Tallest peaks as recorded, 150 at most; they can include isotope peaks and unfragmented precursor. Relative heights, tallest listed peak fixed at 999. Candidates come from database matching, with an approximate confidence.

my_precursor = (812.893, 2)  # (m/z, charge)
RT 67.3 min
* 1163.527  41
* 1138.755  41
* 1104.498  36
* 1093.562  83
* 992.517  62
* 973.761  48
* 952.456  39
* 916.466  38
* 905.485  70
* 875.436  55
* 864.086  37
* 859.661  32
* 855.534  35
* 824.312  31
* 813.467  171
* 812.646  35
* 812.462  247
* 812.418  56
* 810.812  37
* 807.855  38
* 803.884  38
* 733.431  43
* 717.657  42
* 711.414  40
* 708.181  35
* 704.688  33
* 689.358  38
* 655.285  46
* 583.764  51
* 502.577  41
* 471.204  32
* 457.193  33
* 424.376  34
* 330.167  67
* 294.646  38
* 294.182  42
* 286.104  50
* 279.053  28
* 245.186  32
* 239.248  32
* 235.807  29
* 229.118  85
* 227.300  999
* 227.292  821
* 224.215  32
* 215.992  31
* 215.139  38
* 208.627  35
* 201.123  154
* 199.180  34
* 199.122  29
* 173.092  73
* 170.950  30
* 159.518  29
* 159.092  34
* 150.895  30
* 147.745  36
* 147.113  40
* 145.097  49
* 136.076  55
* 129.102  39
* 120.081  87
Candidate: DITSDTSGDFRNALL (confidence 90%)
Modifications: none
Share of listed intensity explained: 16%
Bond coverage: 8 of 14
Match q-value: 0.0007
Source protein: Annexin A1 (ANXA1, P04083)
Protein positions: 167-181
Order not fixed by the main ion series: D1-I2, S4-D5, G8-D9, F10-N12
Peak identities: 120.081 = immonium F | 201.123 = a2 | 229.118 = b2 | 245.186 = y2 | 330.167 = b3 | 655.285 = b12++ | 733.431 = y6 | 803.884 = p-H2O++ | 905.485 = y8 | 992.517 = y9 | 1093.562 = y10

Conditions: Source species: Homo sapiens. The digest was prepared with trypsin. Which instrument and fragmentation? Orbitrap Exploris 480 and HCD.